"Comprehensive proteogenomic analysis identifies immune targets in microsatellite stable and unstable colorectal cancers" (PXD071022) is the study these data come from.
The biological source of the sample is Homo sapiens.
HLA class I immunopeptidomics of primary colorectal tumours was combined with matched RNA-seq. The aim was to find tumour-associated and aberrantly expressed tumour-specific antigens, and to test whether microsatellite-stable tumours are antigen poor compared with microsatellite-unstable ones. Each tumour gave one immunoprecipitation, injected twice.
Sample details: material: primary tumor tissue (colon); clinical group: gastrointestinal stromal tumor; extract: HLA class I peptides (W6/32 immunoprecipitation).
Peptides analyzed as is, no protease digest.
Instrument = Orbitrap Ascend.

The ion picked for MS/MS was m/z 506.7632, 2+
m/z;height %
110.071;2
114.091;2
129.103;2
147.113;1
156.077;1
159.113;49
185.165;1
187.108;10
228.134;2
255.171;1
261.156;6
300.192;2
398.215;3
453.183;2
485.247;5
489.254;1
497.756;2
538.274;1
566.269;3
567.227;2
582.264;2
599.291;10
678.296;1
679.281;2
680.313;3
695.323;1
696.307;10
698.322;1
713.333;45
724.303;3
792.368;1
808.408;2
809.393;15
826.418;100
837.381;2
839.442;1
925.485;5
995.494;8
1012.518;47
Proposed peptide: SVINNSHNK
Certainty: 99%
Other possibilities: none close
Molecular formula: C41H69N15O15
Calculated mass: 1011.5098 Da
Explained intensity: 90%
Cleavages seen: 8 of 8
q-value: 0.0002
Protein's organism: Homo sapiens
Observed mass: 1011.512 Da
Annotated peaks: y7+ (826.418), a2+ (159.113), parent+ (1012.518), y6+ (713.333), y7-NH3+ (809.393), y6-NH3+ (696.307), b2+ (187.108), y5+ (599.291), y2+ (261.156), y4+ (485.247), y8+ (925.485), y3+ (398.215), y7-H2O+ (808.408), parent-H2O++ (497.756), int(IN) (228.134), b3+ (300.192), Imm-H (110.071), y5-NH3+ (582.264), int(NNSH) (453.183), y1-H2O+ (129.103), y6-H2O+ (695.323), y1+ (147.113)